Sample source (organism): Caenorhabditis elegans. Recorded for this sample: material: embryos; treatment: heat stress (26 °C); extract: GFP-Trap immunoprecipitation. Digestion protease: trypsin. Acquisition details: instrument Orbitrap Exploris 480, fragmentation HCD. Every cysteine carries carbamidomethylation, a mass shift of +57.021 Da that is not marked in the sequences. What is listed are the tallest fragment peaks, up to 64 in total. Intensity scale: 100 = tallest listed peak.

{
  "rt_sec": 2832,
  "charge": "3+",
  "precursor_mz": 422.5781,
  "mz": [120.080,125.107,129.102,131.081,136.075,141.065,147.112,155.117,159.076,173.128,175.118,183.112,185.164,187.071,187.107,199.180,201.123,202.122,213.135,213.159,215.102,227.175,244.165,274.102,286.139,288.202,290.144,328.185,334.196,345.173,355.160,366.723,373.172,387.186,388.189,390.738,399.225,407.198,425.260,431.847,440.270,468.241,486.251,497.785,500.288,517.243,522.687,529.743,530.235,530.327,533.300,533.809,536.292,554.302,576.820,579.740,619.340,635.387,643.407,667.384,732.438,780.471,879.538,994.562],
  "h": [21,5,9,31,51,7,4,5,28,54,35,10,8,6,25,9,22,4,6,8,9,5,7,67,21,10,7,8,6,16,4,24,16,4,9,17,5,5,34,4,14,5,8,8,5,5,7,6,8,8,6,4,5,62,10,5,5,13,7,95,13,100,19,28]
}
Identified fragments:
m/z 175.118: y1 +R
m/z 288.202: y2 +L
m/z 425.260: y3 +H
m/z 213.135: y3 2+
m/z 554.302: y4 +E
m/z 667.384: y5 +L
m/z 334.196: y5 2+
m/z 780.471: y6 +L
m/z 390.738: y6 2+
m/z 879.538: y7 +V
m/z 440.270: y7 2+
m/z 994.562: y8 +D
m/z 497.785: y8 2+
m/z 533.300: y9 2+ +A
m/z 576.820: y10 2+ +S
m/z 201.123: b2 +LS
m/z 387.186: b4 +AD
m/z 486.251: b5 +V
m/z 536.292: y4-H2O
m/z 183.112: b2-H2O
m/z 468.241: b5-H2O
m/z 173.128: a2
m/z 244.165: a3
m/z 131.081: int SA-CO
m/z 141.065: int SA-H2O
m/z 159.076: int SA
m/z 185.164: int VL-CO
m/z 187.071: int AD
m/z 187.107: int DV-CO
m/z 199.180: int LL-CO
m/z 213.159: int VL
m/z 215.102: int DV
m/z 227.175: int LL
m/z 274.102: int SAD
m/z 286.139: int ADV
m/z 328.185: int DVL
m/z 373.172: int SADV
First choice: LSADVLLEHLR (secure, 99%)
PTMs: none
Molecular formula: C56H96N16O17
Order taken from the database: none